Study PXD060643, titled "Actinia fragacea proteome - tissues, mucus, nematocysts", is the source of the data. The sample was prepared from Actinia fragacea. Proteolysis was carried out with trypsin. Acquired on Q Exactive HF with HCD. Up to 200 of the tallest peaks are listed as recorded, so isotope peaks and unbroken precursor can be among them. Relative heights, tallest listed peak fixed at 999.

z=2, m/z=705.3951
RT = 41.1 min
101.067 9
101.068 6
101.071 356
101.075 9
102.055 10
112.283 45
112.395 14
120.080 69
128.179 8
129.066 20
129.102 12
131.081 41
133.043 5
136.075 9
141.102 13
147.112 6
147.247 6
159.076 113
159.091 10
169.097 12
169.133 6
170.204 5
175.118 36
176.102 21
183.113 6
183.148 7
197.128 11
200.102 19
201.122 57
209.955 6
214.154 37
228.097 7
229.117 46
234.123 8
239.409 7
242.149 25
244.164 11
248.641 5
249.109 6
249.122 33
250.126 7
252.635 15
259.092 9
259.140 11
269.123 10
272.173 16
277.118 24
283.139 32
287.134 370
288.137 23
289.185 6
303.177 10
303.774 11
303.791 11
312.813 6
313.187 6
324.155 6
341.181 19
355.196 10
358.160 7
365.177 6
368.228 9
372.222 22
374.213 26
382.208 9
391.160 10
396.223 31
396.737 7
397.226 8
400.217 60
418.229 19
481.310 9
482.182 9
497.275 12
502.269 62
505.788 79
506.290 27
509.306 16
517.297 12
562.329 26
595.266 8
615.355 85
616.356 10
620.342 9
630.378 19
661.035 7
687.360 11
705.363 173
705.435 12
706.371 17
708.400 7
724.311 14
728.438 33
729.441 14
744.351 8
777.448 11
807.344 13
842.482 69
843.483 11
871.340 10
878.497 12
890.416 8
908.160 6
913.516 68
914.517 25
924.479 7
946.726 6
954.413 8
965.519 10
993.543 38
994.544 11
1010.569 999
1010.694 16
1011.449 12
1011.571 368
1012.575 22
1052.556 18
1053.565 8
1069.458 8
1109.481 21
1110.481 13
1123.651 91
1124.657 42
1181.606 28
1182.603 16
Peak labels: y9 1010.569, b3 287.134, y9 iso1 1011.571, immonium Q 101.071, b2 159.076, y10 1123.651, y5 615.355, y9++ 505.788, y7 842.482, y8 913.516, y4 502.269, b4 400.217, y10 iso1 1124.657, a2 131.081, y9-NH3 993.543, int QL-CO 214.154, y1 175.118, y6 728.438, int PAN 283.139, int LPAN 396.223, y9++ iso1 506.290, y3 374.213, y10++ 562.329, int QL 242.149, y8 iso1 914.517, b3 iso1 288.137, y9 iso2 1012.575, a4 372.222, int AQ 200.102, int PANLI 509.306, y6 iso1 729.441, int PA-CO 141.102, int PA 169.097, a3 259.140, y9-NH3 iso1 994.544, y7 iso1 843.483, y5 iso1 616.356, b3-H2O 269.123, y2 303.177, b4-H2O 382.208, int LPAN iso1 397.226, int AQL 313.187
Leading candidate: SAQLPANLIQAQR, firm
PTMs: none
Monoisotopic mass: 1408.7787 Da
Intensity explained: 73%
Bond coverage: 11 of 12
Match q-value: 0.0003
Protein: 6-phosphogluconate dehydrogenase, decarboxylating (LOC116298045, A0A6P8IBN0)
Residues: 436-448
Precursor neutral mass: 1408.776 Da
Further peaks fit a co-eluting peptide: VEESSTFLVEAAK/2 at m/z 705.36, with y1 147.112, b2 229.117, y3 289.185, b3 358.160, y4 418.229, y5 517.297, y6 630.378, y7 777.448, y8 878.497, y9 965.519, y10 1052.556, y11 1181.606